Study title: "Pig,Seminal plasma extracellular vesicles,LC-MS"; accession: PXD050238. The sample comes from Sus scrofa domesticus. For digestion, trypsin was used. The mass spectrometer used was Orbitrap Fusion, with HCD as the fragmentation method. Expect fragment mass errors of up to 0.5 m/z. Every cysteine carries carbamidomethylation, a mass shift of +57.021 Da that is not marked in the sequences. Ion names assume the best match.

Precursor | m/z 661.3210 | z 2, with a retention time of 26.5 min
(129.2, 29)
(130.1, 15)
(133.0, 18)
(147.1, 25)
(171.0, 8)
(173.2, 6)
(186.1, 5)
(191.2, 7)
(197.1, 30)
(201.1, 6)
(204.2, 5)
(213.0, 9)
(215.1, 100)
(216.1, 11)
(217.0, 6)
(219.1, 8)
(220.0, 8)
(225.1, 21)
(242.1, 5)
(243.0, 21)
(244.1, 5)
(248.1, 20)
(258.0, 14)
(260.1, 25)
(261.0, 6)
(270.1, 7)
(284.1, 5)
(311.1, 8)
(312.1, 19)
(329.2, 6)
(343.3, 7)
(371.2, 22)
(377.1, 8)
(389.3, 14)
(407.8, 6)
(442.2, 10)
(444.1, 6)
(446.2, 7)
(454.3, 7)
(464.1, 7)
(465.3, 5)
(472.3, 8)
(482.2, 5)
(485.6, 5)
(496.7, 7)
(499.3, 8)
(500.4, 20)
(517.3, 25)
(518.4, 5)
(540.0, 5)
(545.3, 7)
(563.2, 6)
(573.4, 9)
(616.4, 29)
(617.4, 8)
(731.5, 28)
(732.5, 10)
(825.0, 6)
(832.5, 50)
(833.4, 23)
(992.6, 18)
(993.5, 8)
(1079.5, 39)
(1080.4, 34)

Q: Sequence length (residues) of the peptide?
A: 11 amino acid residues.

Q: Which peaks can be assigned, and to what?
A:
m/z 215.1: a2
m/z 832.5: y7
m/z 1079.5: y9
m/z 1080.4: y9 isotope
m/z 129.2: y1-H2O
m/z 616.4: y5
m/z 731.5: y6
m/z 260.1: y2
m/z 147.1: y1
m/z 517.3: y4
m/z 833.4: y7 isotope
m/z 371.2: y3-H2O
m/z 243.0: b2
m/z 225.1: b2-H2O
m/z 500.4: y4-NH3
m/z 312.1: b3-H2O
m/z 992.6: y8
m/z 389.3: y3
m/z 732.5: y6 isotope
m/z 573.4: b5-H2O
m/z 993.5: y8 isotope
m/z 472.3: b4-H2O
m/z 499.3: y4-H2O
m/z 617.4: y5 isotope
m/z 496.7: y8(2+)
m/z 563.2: a5
m/z 518.4: y4 isotope

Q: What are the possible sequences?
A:
- ELSCTDVQELK - confident